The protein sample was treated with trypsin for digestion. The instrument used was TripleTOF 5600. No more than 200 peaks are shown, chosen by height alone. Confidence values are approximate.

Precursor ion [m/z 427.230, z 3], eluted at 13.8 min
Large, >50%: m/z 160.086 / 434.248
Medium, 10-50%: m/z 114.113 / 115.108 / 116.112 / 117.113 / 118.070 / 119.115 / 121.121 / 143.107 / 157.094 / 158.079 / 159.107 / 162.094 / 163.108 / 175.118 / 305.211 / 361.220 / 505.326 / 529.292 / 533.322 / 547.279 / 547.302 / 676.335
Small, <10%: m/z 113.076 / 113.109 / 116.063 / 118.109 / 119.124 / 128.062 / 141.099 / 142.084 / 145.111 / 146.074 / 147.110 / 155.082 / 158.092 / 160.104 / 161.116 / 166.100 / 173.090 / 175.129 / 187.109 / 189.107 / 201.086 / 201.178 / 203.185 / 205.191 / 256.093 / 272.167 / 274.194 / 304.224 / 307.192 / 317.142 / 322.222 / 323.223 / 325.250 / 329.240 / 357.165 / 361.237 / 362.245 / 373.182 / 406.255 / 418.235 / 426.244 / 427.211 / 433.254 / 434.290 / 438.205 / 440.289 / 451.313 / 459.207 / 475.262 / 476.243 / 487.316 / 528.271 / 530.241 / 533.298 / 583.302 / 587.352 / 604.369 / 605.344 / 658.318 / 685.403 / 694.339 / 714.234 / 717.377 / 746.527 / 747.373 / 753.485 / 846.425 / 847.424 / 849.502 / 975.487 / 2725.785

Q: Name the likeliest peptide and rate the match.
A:
  (itraq8)-EVAEADSVR (very strong)

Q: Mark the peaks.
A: 175.118 [y1 +R], 361.220 [y3 +SV], 476.243 [y4 +D], 547.279 [y5 +A], 676.335 [y6 +E], 747.373 [y7 +A], 846.425 [y8 +V], 434.248 [b1 +(itraq8)-E], 533.322 [b2 +V], 604.369 [b3 +A], 158.092 [y1-NH3], 658.318 [y6-H2O], 406.255 [a1], 505.326 [a2], 305.211 [whole tag], 113.109 [reporter ion], 114.113 [reporter ion], 115.108 [reporter ion], 116.112 [reporter ion], 117.113 [reporter ion], 118.109 [reporter ion], 119.115 [reporter ion], 121.121 [reporter ion], 847.424 [y8 13C]

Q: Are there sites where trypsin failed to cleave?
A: No missed sites.

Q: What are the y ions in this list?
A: y1, y3, y4, y5, y6, y7 and y8.

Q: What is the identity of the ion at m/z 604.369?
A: The m/z 604.369 peak is b3, meaning the first 3 residues (EVA), charge 1+.

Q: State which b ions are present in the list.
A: b1, b2 and b3.